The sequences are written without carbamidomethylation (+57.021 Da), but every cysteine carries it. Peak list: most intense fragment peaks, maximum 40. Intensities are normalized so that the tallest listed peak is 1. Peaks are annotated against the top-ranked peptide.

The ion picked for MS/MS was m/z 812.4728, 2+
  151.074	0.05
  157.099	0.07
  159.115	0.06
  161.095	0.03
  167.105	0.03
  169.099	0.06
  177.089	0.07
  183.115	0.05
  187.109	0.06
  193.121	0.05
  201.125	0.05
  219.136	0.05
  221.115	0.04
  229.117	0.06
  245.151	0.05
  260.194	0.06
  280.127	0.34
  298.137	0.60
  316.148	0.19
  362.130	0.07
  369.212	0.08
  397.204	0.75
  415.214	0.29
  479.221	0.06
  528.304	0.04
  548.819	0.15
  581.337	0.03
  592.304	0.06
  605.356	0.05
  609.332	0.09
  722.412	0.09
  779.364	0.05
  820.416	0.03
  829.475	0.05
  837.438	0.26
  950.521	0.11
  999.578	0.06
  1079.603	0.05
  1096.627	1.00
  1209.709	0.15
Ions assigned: 260.194 [y2], 829.475 [y7], 999.578 [y9], 1096.627 [y10], 548.819 [y10²⁺], 1209.709 [y11], 605.356 [y11²⁺], 229.117 [b2], 316.148 [b3], 415.214 [b4], 528.304 [b5], 1079.603 [y10-NH3], 298.137 [b3-H2O], 397.204 [b4-H2O], 201.125 [a2], 609.332 [internal PGLNNI]
Potential peptides: {"(fo)-VTSVIPGLNNIIDIK": "80%", "VTS(fo)VIPGLNNIIDIK": "5%"}
Protein match: BPI fold-containing family A member 1 (BPIFA1, Q9NP55) | Position in protein: 95-109 | Protein's organism: Homo sapiens

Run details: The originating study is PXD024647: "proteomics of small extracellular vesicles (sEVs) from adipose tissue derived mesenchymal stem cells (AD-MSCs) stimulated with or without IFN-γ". The sample is from Homo sapiens. Sample details: strain: adipose tissue-derived mesenchymal stem cells (passage 4); material: small extracellular vesicles from culture supernatant; treatment: interferon gamma pre-conditioning; medium: serum-free advanced DMEM with GlutaMAX; time: 48 h conditioning; extract: ultracentrifugation-enriched small extracellular vesicles, tryptic digest. Digestion of the proteins employed trypsin. Measurements were performed with Q Exactive HF as the instrument.